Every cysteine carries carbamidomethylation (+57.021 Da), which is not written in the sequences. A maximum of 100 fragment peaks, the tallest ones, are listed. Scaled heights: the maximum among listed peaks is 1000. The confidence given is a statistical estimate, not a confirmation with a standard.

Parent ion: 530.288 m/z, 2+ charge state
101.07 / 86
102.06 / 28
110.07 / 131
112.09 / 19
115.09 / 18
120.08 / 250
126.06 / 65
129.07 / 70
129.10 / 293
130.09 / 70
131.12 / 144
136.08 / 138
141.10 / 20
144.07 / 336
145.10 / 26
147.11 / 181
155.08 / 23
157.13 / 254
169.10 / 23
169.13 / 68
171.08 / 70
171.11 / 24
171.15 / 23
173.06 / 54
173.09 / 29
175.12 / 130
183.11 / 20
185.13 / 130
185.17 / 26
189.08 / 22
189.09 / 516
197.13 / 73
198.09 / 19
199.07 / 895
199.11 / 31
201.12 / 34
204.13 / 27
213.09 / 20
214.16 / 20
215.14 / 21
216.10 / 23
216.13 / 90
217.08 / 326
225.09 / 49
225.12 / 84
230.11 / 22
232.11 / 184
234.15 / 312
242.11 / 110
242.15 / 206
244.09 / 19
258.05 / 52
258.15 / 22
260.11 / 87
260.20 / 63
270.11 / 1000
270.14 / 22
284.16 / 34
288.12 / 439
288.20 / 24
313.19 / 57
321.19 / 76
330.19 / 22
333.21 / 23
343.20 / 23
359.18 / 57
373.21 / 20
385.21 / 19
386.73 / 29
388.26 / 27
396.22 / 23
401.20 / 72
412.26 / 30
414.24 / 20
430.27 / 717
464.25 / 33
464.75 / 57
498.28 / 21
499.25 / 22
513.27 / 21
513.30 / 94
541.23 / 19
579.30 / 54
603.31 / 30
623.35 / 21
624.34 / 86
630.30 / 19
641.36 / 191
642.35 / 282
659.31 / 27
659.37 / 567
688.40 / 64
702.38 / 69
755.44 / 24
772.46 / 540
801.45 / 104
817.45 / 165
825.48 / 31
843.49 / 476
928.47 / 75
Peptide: DTALQTPVSK (high, 99%)
Molecular formula: C45H78N12O17
Theoretical neutral mass: 1058.5608 Da
Explained intensity: 71%
Cleavages seen: 7 of 9
Protein match: Dual E2 ubiquitin-conjugating enzyme/E3 ubiquitin-protein ligase BIRC6 (BIRC6, Q9NR09)
Taxon: Homo sapiens
Fragment annotation:
101.07: imm Q
129.10: y1-H2O
130.09: y1-NH3
145.10: TA-CO internal
147.11: y1
155.08: TA-H2O internal
157.13: AL-CO internal
169.13: PV-CO internal
171.11: TP-CO internal
173.09: TA internal
185.13: AL internal
189.09: a2
197.13: PV internal
199.07: b2-H2O
199.11: TP internal
214.16: LQ-CO internal
216.13: y2-H2O
217.08: b2
230.11: QT internal
234.15: y2
242.15: LQ internal
270.11: b3-H2O
284.16: PVS internal
288.12: b3
313.19: ALQ internal
321.19: y6-H2O++
330.19: y6++
333.21: y3
343.20: LQT internal
385.21: TPVS internal
386.73: y7++
401.20: b4
412.26: y4-H2O
414.24: TALQ internal
430.27: y4
513.30: y5-H2O
641.36: y6-H2O
642.35: y6-NH3
659.37: y6
755.44: y7-NH3
772.46: y7
825.48: y8-H2O
843.49: y8

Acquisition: Sample from Homo sapiens. The sample: material: bladder tissue; method: LC-MS/MS, Q Exactive HF. Precursors were fragmented using HCD.